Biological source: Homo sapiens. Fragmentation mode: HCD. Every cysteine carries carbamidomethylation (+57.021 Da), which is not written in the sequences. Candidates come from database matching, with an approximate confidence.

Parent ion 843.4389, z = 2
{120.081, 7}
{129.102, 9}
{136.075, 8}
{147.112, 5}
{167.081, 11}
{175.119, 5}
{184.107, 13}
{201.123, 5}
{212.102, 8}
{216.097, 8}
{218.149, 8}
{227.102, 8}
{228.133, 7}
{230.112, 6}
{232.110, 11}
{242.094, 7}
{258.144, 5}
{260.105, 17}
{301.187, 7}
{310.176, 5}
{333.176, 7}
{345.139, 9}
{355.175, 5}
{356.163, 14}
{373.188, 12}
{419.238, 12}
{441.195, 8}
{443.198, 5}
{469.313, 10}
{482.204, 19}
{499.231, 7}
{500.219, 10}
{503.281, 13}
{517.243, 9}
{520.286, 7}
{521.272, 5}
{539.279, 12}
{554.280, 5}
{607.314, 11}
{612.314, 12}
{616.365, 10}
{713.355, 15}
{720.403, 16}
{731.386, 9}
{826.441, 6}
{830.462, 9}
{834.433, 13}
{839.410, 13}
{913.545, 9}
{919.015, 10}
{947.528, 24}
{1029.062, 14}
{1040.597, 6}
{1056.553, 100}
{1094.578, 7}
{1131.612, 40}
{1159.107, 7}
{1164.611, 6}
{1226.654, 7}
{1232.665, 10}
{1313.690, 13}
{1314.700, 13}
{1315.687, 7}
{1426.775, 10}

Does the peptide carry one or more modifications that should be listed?
The answer is no.

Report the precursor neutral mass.
Applying (m/z − 1.00728) × 2 yields 1684.863 Da.

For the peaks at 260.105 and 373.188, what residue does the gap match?
The gap equals 113.083 and corresponds to leucine or isoleucine (L/I), which has a residue mass of 113.084.

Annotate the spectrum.
129.102 = y1-H2O, 147.112 = y1, 201.123 = y2-NH3, 218.149 = y2, 227.102 = internal PE, 232.110 = a2, 242.094 = b2-H2O, 258.144 = internal LSG, 260.105 = b2, 333.176 = y3, 355.175 = b3-H2O, 356.163 = b3-NH3, 373.188 = b3, 441.195 = internal PEVD, 443.198 = b4-NH3, 499.231 = b5-H2O, 500.219 = b5-NH3, 503.281 = y5, 517.243 = b5, 554.280 = internal PEVDL, 612.314 = b6-H2O, 616.365 = y6, 731.386 = y7, 830.462 = y8, 834.433 = p-H2O^2+, 1056.553 = y10, 1226.654 = y12, 1313.690 = y13, 1314.700 = y13 isotope, 1426.775 = y14

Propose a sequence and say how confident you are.
QMLSGIPEVDLGIDAK 0.99

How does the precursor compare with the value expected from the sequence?
The mass error is -4.3 ppm, as the calculated m/z is 843.4426.

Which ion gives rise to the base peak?
Ion y10 is the peak at m/z 1056.553: the last 10 residues (PEVDLGIDAK), charge 1+.